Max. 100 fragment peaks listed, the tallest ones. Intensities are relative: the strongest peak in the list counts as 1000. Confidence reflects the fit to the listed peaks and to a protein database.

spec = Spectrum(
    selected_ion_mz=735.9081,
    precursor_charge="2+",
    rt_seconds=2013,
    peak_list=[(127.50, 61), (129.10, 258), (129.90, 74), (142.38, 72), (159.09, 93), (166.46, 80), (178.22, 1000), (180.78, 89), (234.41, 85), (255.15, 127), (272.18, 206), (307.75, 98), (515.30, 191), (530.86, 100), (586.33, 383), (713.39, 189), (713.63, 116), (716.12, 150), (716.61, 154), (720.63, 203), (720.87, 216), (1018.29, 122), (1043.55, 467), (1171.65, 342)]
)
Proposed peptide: WLKGTEQLPRDK [highly likely]
Elemental formula: C66H107N19O19
Mass error: +1.8 ppm
Neutral mass: 1469.802 Da
Stretches of unproven order: W1-L2, G4-T5, E6-L8, P9-K12
Peaks accounted for: 129.10 y1-H2O, 159.09 imm. W, 272.18 a2, 515.30 y4, 586.33 b5, 1043.55 y9, 1171.65 y10

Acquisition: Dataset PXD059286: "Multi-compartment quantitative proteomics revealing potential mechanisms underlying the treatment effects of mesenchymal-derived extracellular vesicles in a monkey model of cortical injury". This one is from Macaca mulatta. Experimental condition: material: depleted plasma; health: cortical injury of primary motor cortex; time: 14 days after injury (before second infusion). Enzyme: trypsin. Instrument = Orbitrap Fusion Lumos; fragmentation = HCD.